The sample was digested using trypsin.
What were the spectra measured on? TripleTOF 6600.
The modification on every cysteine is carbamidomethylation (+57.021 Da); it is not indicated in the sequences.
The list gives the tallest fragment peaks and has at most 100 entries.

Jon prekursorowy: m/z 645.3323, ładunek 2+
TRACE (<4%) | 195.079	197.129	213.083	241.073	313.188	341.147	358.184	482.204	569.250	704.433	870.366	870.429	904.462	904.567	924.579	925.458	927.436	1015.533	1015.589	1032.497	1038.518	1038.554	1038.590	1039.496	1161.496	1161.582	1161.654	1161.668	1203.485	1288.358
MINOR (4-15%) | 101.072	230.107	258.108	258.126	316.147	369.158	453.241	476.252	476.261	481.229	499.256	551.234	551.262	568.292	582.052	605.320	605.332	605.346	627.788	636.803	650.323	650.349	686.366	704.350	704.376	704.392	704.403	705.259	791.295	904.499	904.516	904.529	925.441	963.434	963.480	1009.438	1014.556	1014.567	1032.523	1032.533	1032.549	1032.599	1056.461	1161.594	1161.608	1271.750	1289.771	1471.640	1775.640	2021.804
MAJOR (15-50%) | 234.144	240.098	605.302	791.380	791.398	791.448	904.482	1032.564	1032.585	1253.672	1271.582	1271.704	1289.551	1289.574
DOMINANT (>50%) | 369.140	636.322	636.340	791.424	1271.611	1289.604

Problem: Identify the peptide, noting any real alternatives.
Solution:
* QEQLSVEEISK | 99%

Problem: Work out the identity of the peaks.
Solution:
- 234.144: y2
- 605.320: y5
- 704.376: y6
- 791.424: y7
- 904.499: y8
- 1032.564: y9
- 1161.594: y10
- 258.108: b2
- 499.256: b4
- 686.366: y6-H2O
- 1014.556: y9-H2O
- 1015.533: y9-NH3
- 240.098: b2-H2O
- 369.140: b3-NH3
- 569.250: b5-NH3
- 925.441: b8-H2O
- 1038.518: b9-H2O
- 1039.496: b9-NH3
- 101.072: a1
- 636.322: precursor-H2O^2

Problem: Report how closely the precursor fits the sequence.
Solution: The m/z should be 645.3328 in theory, so the error is -0.8 ppm.

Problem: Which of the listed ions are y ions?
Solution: y2, y5, y6, y7, y8, y9 and y10.

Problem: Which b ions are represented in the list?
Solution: b2 and b4.